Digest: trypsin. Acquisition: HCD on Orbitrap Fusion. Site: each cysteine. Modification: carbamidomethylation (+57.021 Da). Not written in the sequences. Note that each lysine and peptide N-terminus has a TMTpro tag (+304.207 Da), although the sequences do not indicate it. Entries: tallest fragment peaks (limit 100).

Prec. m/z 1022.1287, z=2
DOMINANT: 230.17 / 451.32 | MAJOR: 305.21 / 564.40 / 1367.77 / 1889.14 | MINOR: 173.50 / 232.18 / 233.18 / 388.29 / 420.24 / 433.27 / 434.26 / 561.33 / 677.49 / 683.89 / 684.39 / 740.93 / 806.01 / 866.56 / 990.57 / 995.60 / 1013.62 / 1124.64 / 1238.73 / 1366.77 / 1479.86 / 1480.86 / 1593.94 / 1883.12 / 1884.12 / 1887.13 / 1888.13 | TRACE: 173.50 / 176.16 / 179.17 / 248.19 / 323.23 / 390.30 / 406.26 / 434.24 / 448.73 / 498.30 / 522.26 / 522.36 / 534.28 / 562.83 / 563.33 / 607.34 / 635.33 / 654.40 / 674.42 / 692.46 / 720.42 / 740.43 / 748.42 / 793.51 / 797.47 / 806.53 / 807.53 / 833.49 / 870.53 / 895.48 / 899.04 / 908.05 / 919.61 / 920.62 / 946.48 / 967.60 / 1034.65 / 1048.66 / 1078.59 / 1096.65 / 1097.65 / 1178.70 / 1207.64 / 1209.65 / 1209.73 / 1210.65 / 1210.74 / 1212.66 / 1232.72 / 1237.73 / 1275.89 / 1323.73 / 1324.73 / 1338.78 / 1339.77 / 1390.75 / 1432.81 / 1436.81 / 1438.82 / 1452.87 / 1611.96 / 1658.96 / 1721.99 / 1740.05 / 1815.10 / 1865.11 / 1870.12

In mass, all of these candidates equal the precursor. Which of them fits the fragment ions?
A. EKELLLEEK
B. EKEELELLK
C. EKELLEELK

It's B: EKEELELLK. b and y ions with a match: 5 for A, 16 for B and 8 for C.

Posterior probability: 99%
What each peak is: 305.21 cleaved tag | 406.26 a1 | 434.26 b1 | 451.32 y1 | 562.83 b4 2+ | 564.40 y2 | 677.49 y3 | 683.89 b6 2+ | 684.39 b6 2+ M+1 | 740.43 b7 2+ | 806.53 y4 | 866.56 b2 | 919.61 y5 | 920.62 y5 M+1 | 967.60 a3 | 995.60 b3 | 1013.62 p-NH3 2+ | 1048.66 y6 | 1096.65 a4 | 1124.64 b4 | 1209.73 a5 | 1210.74 a5 M+1 | 1237.73 b5 | 1338.78 a6 | 1339.77 a6 M+1 | 1366.77 b6 | 1479.86 b7